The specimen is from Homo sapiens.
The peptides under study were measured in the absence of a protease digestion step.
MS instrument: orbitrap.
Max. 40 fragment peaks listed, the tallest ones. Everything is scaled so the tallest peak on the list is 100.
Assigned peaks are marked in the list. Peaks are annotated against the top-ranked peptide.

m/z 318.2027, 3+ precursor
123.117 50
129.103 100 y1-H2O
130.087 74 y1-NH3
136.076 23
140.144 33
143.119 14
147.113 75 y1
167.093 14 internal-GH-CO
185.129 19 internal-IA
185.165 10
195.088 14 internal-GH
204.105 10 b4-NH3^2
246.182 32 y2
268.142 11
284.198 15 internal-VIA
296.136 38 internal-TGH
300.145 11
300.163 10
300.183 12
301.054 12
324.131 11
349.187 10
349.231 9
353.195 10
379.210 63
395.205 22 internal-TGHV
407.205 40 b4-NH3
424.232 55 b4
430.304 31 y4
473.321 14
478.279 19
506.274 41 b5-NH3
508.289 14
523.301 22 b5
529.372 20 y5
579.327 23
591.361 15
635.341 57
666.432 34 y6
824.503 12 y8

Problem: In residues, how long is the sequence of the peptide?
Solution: Peptide length = 9 residues.

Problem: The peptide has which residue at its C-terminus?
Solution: Lysine (K).

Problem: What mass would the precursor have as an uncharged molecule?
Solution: 951.586 Da, which is the difference m/z − 1.00728 multiplied by 3.

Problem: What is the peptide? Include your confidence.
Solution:
1. KTGHVIAVK - 0.99

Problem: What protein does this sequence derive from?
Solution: Dual specificity mitogen-activated protein kinase kinase 7 (MAP2K7, O14733), residues 141 to 149.